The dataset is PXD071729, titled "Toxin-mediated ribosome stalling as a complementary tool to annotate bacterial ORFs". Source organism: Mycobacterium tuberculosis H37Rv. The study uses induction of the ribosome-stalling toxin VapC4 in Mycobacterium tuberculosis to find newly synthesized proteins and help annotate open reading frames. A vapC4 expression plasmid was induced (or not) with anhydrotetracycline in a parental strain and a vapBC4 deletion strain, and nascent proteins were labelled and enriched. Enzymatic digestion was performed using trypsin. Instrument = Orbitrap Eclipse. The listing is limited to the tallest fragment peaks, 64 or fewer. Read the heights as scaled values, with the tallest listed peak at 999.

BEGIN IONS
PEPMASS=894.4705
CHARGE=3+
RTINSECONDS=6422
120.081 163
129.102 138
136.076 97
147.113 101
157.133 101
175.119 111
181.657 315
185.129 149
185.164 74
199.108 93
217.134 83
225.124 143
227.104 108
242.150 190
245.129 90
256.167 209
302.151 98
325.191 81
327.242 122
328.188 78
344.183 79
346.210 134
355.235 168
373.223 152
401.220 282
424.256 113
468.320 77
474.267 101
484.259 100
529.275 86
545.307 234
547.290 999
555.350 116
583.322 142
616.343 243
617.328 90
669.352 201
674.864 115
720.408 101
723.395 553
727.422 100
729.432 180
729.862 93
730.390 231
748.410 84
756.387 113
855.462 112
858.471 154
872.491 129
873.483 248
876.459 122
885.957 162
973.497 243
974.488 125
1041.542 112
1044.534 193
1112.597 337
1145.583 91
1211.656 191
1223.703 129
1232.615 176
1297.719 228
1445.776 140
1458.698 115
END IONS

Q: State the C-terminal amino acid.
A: Lysine, i.e. K.

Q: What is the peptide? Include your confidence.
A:
1) LAAVLSPITEIDPESTADELAAQAQK (confident, 99%)

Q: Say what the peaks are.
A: 147.113 is y1 | 346.210 is y3 | 474.267 is y4 | 545.307 is y5 | 616.343 is y6 | 729.432 is y7 | 858.471 is y8 | 973.497 is y9 | 1044.534 is y10 | 1145.583 is y11 | 1232.615 is y12 | 1458.698 is y14 | 729.862 is y14 2+ | 185.129 is b2 | 256.167 is b3 | 355.235 is b4 | 468.320 is b5 | 555.350 is b6 | 1223.703 is b12 | 129.102 is y1-H2O | 157.133 is a2 | 327.242 is a4 | 242.150 is int. AAV | 344.183 is int. ITE | 669.352 is int. PITEID

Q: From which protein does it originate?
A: Trehalose-binding lipoprotein LpqY (lpqY, P9WGU9), residues 434 to 459.

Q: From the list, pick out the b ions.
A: b2, b3, b4, b5, b6 and b12.